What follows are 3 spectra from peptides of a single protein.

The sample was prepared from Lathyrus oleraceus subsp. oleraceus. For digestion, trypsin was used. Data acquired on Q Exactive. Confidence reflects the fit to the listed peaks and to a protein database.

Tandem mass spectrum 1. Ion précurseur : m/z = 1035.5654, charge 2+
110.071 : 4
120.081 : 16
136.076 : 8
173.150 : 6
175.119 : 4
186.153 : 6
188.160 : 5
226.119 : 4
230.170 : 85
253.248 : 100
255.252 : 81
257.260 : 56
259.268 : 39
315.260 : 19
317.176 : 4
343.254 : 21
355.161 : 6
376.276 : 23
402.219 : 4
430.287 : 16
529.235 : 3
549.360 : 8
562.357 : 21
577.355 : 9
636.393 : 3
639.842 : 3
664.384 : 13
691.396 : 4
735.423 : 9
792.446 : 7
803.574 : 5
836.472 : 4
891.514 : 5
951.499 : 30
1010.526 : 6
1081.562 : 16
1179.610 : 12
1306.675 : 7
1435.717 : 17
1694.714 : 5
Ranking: {"[TMT6plex]-ISFSATDIDVTEWK[TMT6plex]": 0.99}
Identified fragments: y1 376.276, y2 562.357, y3 691.396, y4 792.446, y5 891.514, b1 343.254, b2 430.287, b3 577.355, b4 664.384, b5 735.423, b6 836.472, b7 951.499, b9 1179.610, a1 315.260, a3 549.360, a4 636.393, F immonium 120.081, intact tag 230.170

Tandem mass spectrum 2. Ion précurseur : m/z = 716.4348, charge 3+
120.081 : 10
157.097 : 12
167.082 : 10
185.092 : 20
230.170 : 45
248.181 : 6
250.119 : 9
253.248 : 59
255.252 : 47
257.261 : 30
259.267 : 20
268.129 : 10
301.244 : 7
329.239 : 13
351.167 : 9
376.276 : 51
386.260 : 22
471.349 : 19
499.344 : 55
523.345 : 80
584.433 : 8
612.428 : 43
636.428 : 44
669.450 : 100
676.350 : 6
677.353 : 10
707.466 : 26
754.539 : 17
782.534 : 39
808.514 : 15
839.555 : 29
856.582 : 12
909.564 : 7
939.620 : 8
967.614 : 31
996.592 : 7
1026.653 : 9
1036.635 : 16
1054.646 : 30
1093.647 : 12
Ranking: {"[TMT6plex]-VGLIGLGQSPSTTALFK[TMT6plex]": 0.99}
Identified fragments: y1 376.276, y2 523.345, y3 636.428, y4 707.466, y5 808.514, y6 909.564, y7 996.592, y8 1093.647, b1 329.239, b2 386.260, b3 499.344, b4 612.428, b5 669.450, b6 782.534, b7 839.555, b8 967.614, b9 1054.646, b9-H2O 1036.635, a1 301.244, a3 471.349, a4 584.433, a6 754.539, a8 939.620, a9 1026.653, int. SP-CO 157.097, int. SP-H2O 167.082, int. SP 185.092, F immonium 120.081, intact tag 230.170

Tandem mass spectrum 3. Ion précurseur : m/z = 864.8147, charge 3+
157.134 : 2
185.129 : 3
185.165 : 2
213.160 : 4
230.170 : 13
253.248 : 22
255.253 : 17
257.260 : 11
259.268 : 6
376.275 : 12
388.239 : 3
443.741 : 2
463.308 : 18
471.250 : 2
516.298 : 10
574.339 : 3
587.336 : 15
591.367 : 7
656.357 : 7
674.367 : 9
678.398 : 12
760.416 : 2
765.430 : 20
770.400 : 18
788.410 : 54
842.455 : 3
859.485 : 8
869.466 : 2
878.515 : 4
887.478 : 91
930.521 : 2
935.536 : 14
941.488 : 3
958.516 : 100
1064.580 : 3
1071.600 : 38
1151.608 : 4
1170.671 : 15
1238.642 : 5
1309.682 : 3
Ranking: {"[TMT6plex]-SAQASNVAIVLASSEGLSSQSK[TMT6plex]": 0.99}
Identified fragments: y1 376.275, y2 463.308, y3 591.367, y4 678.398, y5 765.430, y6 878.515, y7 935.536, y8 1064.580, y9 1151.608, y10 1238.642, y11 1309.682, b2 388.239, b3 516.298, b4 587.336, b5 674.367, b6 788.410, b7 887.478, b8 958.516, b9 1071.600, b10 1170.671, y3-NH3 574.339, b5-H2O 656.357, b6-H2O 770.400, b7-H2O 869.466, b8-NH3 941.488, a6 760.416, a7 859.485, a8 930.521, int. AI-CO 157.134, int. AI 185.129, int. IV-CO 185.165, int. IV 213.160, intact tag 230.170

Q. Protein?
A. Cytosol aminopeptidase domain-containing protein (KIW84_040262, A0A9D4X719, Pisum sativum).

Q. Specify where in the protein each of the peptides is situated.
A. ISFSATDIDVTEWK (71-84), VGLIGLGQSPSTTALFK (150-166), SAQASNVAIVLASSEGLSSQSK (178-199).

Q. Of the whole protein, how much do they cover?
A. They cover 53 of 574 residues (9%).